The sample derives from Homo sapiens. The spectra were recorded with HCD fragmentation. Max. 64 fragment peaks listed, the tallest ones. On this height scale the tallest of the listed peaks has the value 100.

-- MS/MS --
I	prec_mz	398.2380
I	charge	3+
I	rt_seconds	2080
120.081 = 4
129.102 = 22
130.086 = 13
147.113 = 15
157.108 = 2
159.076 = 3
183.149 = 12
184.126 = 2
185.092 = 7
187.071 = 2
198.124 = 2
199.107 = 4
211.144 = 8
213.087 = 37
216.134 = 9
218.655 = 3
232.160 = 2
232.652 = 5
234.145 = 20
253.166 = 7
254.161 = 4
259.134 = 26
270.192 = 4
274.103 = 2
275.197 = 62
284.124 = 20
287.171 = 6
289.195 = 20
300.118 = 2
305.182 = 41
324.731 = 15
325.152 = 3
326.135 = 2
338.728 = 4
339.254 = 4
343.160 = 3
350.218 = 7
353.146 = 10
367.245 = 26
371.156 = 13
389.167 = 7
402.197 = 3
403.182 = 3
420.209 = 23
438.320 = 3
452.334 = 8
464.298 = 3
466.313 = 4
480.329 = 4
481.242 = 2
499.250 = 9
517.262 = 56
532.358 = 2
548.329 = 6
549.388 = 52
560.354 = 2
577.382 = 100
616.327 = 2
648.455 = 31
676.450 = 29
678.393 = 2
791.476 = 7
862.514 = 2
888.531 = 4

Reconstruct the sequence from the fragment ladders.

In neutral form, the 3+ precursor at m/z 398.2380 has a mass of 1191.692 Da.

From the C-terminus, the y series, with water plus one proton (19.018) as its origin:
y1 147.113: +128.095 = K
y2 234.145: +87.032 = S
y3 305.182: +71.037 = A
y4 420.209: +115.027 = D
y5 517.262: +97.053 = P
y6 616.327: +99.065 = V
Delta mass, final y ion to intact peptide (MH+): 576.37 = a gap of unknown composition

b series, N-terminal residue first, counted from a proton (1.007):
b2 211.144: +210.137 = a gap, perhaps L/I + P
b3 367.245: +156.101 = R
b4 464.298: +97.053 = P
b5 577.382: +113.084 = L/I
b6 676.450: +99.068 = V
b8 888.531: +212.081 = a gap, perhaps D + P
From the last b ion to the whole peptide (MH+ - H2O): 286.16 = a gap of unknown composition

What the steps support is (210.137 Da)RPLVPDASK; they leave the rest open. Read L as L or I.

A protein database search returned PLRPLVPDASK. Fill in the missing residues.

210.137 = PL (calculated 210.137)
Peptide mass: 1191.698 Da (calculated).

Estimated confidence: very strong
Labelled peaks: {"129.10": "y1-H2O", "130.09": "y1-NH3", "147.11": "y1", "159.08": "internal AS", "183.15": "a2", "184.13": "b3²⁺", "185.09": "internal PD-CO", "187.07": "internal DA", "211.14": "b2", "213.09": "internal PD", "216.13": "y2-H2O", "232.65": "b4²⁺", "234.15": "y2", "254.16": "internal RP", "259.13": "y5²⁺", "270.19": "internal LR", "274.10": "internal DAS", "284.12": "internal PDA", "287.17": "y3-H2O", "289.20": "b5²⁺", "305.18": "y3", "338.73": "b6²⁺", "350.22": "b3-NH3", "367.25": "b3", "371.16": "internal PDAS", "402.20": "y4-H2O", "403.18": "y4-NH3", "420.21": "y4", "464.30": "b4", "466.31": "internal RPLV", "480.33": "internal LRPL", "499.25": "y5-H2O", "517.26": "y5", "548.33": "y10²⁺", "549.39": "a5", "560.35": "b5-NH3", "577.38": "b5", "616.33": "y6", "648.46": "a6", "676.45": "b6", "888.53": "b8"}